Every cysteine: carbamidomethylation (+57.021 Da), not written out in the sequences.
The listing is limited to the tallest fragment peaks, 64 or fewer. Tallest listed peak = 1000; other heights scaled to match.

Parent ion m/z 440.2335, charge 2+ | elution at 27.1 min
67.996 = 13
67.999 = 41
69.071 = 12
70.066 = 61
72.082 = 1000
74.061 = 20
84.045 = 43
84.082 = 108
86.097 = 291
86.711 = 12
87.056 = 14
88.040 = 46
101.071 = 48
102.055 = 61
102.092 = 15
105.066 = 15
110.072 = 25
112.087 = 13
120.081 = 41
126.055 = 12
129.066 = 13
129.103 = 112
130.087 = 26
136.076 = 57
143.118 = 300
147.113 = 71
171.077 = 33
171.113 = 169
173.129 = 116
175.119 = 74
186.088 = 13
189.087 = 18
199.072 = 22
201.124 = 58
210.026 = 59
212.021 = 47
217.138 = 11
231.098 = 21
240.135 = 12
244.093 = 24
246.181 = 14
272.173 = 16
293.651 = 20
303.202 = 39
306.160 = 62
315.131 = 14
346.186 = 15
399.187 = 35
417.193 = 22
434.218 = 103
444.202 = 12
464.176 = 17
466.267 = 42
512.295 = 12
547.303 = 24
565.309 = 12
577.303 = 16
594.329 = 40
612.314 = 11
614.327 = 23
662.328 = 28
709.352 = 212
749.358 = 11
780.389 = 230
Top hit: VADQYGVK
Conf.: firm, 99%
Formula: C39H62N10O13; Error: +3.0 ppm; Backbone bonds with an ion: 7 of 7
Peak labels:
67.996 = 13 "none"
67.999 = 41 "none"
69.071 = 12 "none"
70.066 = 61 "none"
72.082 = 1000 "imm(V)"
74.061 = 20 "none"
84.045 = 43 "imm(Q-NH3)"
84.082 = 108 "imm(K-NH3)"
86.097 = 291 "none"
86.711 = 12 "none"
87.056 = 14 "none"
88.040 = 46 "imm(D)"
101.071 = 48 "imm(Q)"
102.055 = 61 "none"
102.092 = 15 "none"
105.066 = 15 "none"
110.072 = 25 "none"
112.087 = 13 "none"
120.081 = 41 "none"
126.055 = 12 "none"
129.066 = 13 "none"
129.103 = 112 "y(1)-H2O+"
130.087 = 26 "y(1)-NH3+"
136.076 = 57 "imm(Y)"
143.118 = 300 "a(2)+"
147.113 = 71 "y(1)+"
171.077 = 33 "none"
171.113 = 169 "b(2)+"
173.129 = 116 "none"
175.119 = 74 "none"
186.088 = 13 "none"
189.087 = 18 "none"
199.072 = 22 "none"
201.124 = 58 "none"
210.026 = 59 "none"
212.021 = 47 "none"
217.138 = 11 "none"
231.098 = 21 "none"
240.135 = 12 "none"
244.093 = 24 "int DQ"
246.181 = 14 "y(2)+"
272.173 = 16 "none"
293.651 = 20 "none"
303.202 = 39 "y(3)+"
306.160 = 62 "none"
315.131 = 14 "int ADQ"
346.186 = 15 "none"
399.187 = 35 "none"
417.193 = 22 "none"
434.218 = 103 "none"
444.202 = 12 "none"
464.176 = 17 "int DQYG"
466.267 = 42 "y(4)+"
512.295 = 12 "none"
547.303 = 24 "none"
565.309 = 12 "none"
577.303 = 16 "y(5)-NH3+"
594.329 = 40 "y(5)+"
612.314 = 11 "none"
614.327 = 23 "none"
662.328 = 28 "none"
709.352 = 212 "y(6)+"
749.358 = 11 "none"
780.389 = 230 "y(7)+"

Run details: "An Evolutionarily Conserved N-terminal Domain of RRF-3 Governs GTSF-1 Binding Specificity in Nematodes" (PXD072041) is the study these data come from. Species listed for the study: Caenorhabditis briggsae and Pristionchus pacificus. Experimental condition: material: whole animals (gravid adults); genotype: wild type; treatment: IgG control (rabbit IgG); time: adult; extract: immunoprecipitation. Enzymatic digestion was performed using trypsin. Spectra were acquired by HCD fragmentation; the instrument was Q Exactive Plus.